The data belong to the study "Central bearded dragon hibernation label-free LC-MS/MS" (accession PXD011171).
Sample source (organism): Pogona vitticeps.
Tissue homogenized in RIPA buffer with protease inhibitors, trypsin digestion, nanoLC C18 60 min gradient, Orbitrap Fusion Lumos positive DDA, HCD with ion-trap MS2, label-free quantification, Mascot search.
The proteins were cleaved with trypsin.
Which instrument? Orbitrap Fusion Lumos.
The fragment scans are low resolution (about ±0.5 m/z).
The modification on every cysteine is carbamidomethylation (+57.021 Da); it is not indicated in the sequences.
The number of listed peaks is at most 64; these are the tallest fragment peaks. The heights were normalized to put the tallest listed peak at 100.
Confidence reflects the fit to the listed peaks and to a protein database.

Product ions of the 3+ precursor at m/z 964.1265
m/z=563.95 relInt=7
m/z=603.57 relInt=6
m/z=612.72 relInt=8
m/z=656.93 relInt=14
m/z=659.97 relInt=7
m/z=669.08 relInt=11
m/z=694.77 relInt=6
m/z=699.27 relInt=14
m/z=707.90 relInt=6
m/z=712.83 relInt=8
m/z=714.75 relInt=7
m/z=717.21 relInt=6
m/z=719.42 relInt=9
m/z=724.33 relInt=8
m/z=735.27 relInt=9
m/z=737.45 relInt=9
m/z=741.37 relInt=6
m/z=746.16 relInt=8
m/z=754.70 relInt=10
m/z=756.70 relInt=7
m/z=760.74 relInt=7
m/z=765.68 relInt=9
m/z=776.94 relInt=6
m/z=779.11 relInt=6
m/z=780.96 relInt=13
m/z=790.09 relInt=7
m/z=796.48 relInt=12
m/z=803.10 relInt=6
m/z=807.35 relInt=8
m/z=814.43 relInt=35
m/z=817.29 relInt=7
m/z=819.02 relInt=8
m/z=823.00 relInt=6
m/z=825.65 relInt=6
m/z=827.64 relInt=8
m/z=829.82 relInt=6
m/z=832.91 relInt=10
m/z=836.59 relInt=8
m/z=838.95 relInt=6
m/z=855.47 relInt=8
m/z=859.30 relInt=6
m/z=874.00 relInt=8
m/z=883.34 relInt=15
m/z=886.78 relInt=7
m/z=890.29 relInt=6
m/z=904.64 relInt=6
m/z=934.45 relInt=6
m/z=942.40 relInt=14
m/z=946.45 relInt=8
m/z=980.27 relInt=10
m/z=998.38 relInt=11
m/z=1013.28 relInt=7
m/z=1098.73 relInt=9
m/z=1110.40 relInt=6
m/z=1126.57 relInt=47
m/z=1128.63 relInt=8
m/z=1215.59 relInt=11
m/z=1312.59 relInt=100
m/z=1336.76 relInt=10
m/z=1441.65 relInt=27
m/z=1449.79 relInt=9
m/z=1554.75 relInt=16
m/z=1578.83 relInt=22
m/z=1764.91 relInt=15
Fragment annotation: 942.40 [y7]; 1128.63 [y8 +W]; 1215.59 [y9 +S]; 1312.59 [y10 +P]; 656.93 [y10++]; 1441.65 [y11 +E]; 1554.75 [y12 +L]; 1764.91 [y14 +PL]; 699.27 [b6]; 814.43 [b7 +D]; 998.38 [b9 +PS]; 1126.57 [b10 +Q]; 563.95 [b10++]; 1336.76 [b12 +PL]; 669.08 [b12++]; 1449.79 [b13 +L]; 1578.83 [b14 +E]; 790.09 [b14++]; 659.97 [b12-H2O++]; 780.96 [b14-H2O++]; 796.48 [b7-H2O or y6-NH3]
First choice: IRDQADDPSQPLLEPSWESYYQPR
Conf.: good, 90%
Close rivals: none found
Modifications: none; Precursor mass error: +0.2 ppm; Matched intensity: 56%; Cleavages seen: 10 of 23; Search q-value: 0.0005; Protein: Phosphatidylserine lipase ABHD16A (ABHD16A, A0A6J0VCG7); Order not fixed by the main ion series: I1-D6, P8-S9, P11-L12, E18-R24